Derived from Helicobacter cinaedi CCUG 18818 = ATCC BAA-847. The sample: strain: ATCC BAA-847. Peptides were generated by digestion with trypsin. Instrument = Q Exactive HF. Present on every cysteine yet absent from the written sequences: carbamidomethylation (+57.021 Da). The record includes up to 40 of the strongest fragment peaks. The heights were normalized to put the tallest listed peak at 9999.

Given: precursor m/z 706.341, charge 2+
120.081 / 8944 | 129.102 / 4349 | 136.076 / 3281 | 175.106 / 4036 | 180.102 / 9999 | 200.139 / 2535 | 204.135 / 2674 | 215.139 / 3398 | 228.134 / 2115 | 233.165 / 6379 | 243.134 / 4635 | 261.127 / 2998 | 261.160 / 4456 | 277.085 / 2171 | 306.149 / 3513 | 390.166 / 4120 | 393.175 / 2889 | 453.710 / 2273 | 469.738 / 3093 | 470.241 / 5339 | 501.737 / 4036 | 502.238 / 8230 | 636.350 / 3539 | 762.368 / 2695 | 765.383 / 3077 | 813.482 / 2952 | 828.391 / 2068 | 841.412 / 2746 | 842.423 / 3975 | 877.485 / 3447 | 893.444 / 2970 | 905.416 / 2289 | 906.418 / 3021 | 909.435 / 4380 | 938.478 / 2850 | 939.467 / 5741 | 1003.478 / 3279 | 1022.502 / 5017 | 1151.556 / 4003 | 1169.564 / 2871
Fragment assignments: 120.08 = F immonium | 1022.50 = y9+ | 909.44 = y8+ | 129.10 = y1-H2O+ | 390.17 = b3+ | 1151.56 = y10+ | 261.13 = b2+ | 762.37 = y7+ | 200.14 = y2-H2O+
Proposed peptides:
- IM(ox)ELFDNSDIAK (0.90)
Calculated monoisotopic mass: 1410.6701 Da | Intensity explained: 25% | Cleavages seen: 4 of 11 | Order not shown by the fragments: I1-M2, D6-K12